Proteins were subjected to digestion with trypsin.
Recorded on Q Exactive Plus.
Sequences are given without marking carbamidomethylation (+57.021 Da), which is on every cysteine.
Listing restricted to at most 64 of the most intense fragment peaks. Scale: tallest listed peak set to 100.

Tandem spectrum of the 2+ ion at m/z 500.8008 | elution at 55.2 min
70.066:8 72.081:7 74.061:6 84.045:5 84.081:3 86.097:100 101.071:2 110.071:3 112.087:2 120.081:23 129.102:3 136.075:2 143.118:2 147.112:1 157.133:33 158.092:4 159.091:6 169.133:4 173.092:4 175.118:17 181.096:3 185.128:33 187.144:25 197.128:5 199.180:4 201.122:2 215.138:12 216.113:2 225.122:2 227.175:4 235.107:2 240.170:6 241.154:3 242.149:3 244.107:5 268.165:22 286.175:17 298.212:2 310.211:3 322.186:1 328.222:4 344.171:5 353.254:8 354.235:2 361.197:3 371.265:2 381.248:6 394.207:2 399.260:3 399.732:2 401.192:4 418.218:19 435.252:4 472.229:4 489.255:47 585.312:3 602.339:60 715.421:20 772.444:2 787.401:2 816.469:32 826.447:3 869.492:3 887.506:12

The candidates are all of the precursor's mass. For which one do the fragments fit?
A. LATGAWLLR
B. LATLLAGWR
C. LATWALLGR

The answer is B. Matching the b and y ions to the spectrum gives 6 for A, 11 for B and 6 for C.

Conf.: firm
Ion assignments:
y1 175.12
y2 361.20
y3 418.22
y4 489.26
y5 602.34
y6 715.42
y7 816.47
y8 887.51
b2 185.13
b3 286.18
b4 399.26
y1-NH3 158.09
y2-NH3 344.17
y3-NH3 401.19
y4-NH3 472.23
y5-NH3 585.31
y7-H2O++ 399.73
y8-H2O 869.49
y8-H2O++ 435.25
b3-H2O 268.17
b4-H2O 381.25
a2 157.13
a4 371.27
int(AT) 173.09
int(TL-CO) 187.14
int(TL-H2O) 197.13
int(LL-CO) 199.18
int(TL) 215.14
int(GW-CO) 216.11
int(LL) 227.18
int(LAG) 242.15
int(GW) 244.11
int(LLA) 298.21
int(TLL-H2O) 310.21
int(TLL) 328.22
immonium T 74.06
immonium L/I 86.10
immonium R-NH3 112.09
immonium W 159.09